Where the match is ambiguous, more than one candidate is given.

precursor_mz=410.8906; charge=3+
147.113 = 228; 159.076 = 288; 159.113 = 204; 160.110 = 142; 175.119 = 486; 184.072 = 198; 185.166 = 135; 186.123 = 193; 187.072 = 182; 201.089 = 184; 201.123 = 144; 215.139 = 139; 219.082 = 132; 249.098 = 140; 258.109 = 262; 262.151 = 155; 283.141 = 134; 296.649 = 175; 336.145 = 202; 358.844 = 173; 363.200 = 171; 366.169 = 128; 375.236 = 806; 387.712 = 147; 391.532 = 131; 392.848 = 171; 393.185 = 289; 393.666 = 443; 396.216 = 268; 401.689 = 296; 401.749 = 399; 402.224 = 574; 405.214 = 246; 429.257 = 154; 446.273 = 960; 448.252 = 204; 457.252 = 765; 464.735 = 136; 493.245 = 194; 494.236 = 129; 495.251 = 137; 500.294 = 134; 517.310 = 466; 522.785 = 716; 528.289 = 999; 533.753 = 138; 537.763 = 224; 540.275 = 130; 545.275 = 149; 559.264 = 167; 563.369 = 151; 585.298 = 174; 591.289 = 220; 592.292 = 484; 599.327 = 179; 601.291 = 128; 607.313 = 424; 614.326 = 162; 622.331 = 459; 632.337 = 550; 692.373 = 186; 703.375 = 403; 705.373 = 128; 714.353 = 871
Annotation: 175.119 -> y1; 258.109 -> int(AAD); 262.151 -> y2; 375.236 -> y3; 387.712 -> y8²⁺; 405.214 -> precursor-NH3³⁺; 429.257 -> a5; 446.273 -> y4; 457.252 -> b5; 500.294 -> a6; 517.310 -> y5; 528.289 -> b6; 599.327 -> b7; 614.326 -> y6-H2O; 632.337 -> y6; 703.375 -> y7; 714.353 -> b8
Putative peptide: RSAAAAADAAISR (high)
PTMs: none; Error: +1.9 ppm; Backbone bonds with an ion: 8 of 12; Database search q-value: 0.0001; Protein match: Uncharacterized protein (TGME49_270050, S8EY94); Protein positions: 36-48; Species: Toxoplasma gondii; Neutral mass: 1229.650 Da; Residues whose order the peaks leave open: R1-A5

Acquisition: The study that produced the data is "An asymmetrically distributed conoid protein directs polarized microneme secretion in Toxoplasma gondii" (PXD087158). Species of origin: Toxoplasma gondii ME49. Sample conditions: extract: streptavidin enrichment of biotinylated proteins, in-gel tryptic digest. The protease here was trypsin.